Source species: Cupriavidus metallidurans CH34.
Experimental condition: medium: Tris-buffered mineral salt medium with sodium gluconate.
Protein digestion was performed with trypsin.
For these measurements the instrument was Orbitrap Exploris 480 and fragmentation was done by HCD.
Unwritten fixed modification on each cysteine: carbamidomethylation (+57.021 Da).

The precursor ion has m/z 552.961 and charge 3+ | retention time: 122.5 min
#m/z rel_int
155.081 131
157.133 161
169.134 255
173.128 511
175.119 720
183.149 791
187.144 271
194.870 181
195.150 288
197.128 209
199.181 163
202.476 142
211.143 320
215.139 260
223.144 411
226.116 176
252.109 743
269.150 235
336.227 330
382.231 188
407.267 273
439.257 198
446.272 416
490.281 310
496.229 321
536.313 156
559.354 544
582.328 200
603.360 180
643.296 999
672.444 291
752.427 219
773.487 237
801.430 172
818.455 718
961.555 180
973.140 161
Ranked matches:
* HNPFFPVNTLALMR (prob. 0.99)
Calculated mass: 1655.8606 Da
Residues whose order the peaks leave open: H1-N2, P3-F4, P6-V7, N8-T9, A11-M13
Assigned peaks: 175.119: y1, 252.109: b2, 490.281: y4, 496.229: b4, 603.360: y5, 643.296: b5, 801.430: y7-17, 818.455: y7
Probably mixed in: KDQPIIGMTLLTGLR (3+, m/z 552.65): 446.272: y4, 559.354: y5, 582.328: b5, 672.444: y6, 752.427: b7, 773.487: y7, 961.555: y9